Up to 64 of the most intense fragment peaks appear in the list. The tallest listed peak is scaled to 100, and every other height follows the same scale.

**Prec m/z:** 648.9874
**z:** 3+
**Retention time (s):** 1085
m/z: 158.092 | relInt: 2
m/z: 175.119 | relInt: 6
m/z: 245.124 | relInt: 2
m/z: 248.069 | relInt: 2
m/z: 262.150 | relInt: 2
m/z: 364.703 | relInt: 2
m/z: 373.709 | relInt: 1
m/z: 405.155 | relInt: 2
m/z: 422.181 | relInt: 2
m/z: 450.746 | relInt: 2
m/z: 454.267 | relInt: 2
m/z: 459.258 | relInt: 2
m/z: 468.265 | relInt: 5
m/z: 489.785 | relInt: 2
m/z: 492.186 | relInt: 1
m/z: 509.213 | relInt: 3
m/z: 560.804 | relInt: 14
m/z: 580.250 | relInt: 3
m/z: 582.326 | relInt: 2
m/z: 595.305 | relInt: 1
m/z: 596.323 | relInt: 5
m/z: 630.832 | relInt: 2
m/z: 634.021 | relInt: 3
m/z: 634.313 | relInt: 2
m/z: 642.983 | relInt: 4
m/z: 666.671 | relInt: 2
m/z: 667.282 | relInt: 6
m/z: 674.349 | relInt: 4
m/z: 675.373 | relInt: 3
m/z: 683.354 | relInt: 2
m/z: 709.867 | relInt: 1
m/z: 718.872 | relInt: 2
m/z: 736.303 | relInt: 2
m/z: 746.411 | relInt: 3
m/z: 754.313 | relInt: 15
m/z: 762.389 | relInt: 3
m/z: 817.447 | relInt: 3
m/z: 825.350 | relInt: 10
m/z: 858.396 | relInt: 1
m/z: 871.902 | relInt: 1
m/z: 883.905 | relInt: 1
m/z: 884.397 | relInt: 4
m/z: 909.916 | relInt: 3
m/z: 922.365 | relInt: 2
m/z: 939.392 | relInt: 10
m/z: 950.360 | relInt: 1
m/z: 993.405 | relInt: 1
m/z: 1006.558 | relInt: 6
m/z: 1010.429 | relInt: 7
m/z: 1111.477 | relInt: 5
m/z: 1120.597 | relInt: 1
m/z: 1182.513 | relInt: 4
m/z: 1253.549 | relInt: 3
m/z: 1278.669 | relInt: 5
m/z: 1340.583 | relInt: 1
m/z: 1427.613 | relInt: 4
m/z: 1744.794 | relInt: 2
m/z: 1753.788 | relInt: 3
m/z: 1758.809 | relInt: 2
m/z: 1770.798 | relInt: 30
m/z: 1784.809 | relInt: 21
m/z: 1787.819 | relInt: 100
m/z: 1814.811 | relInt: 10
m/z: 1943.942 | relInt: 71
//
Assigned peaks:
- 158.092: y1-NH3
- 175.119: y1
- 245.124: y2-NH3
- 262.150: y2
- 373.709: b5-NH3++
- 405.155: y3-NH3
- 422.181: y3
- 459.258: b7-H2O++
- 468.265: b7++
- 492.186: y4-NH3
- 509.213: y4
- 560.804: b9++
- 580.250: y5
- 596.323: b10++
- 630.832: b11-H2O++
- 642.983: p-H2O+++
- 667.282: y6
- 674.349: b12-H2O++
- 675.373: b4-NH3
- 683.354: b12++
- 709.867: b13-H2O++
- 718.872: b13++
- 736.303: y7-H2O
- 746.411: b5-NH3
- 754.313: y7
- 762.389: b14++
- 817.447: b6-NH3
- 825.350: y8
- 922.365: y9-NH3
- 939.392: y9
- 993.405: y10-NH3
- 1006.558: b8
- 1010.429: y10
- 1111.477: y11
- 1120.597: b9
- 1182.513: y12
- 1253.549: y13
- 1278.669: b11
- 1340.583: y14
- 1427.613: y15
Suggested sequence: [TMTpro]-GRSSAATANASSASC[Carbamidomethyl]SR
Confidence in the match: 99%
Alternatives: none close
Calculated monoisotopic mass: 1943.9404 Da; Precursor error: -0.0 ppm; Share of listed intensity explained: 37%; Backbone bonds with an ion: 15 of 16; From protein: Cytoskeleton-associated protein 4 (Ckap4, Q8BMK4); Residues: 65-81; Observed mass: 1943.940 Da

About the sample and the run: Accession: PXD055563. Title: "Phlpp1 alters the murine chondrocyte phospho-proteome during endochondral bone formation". This one is from Mus musculus. Experimental condition: material: chondrocytes; extract: total protein (unenriched); fraction: 04. Proteolysis: trypsin. Data acquired on Orbitrap Fusion Lumos.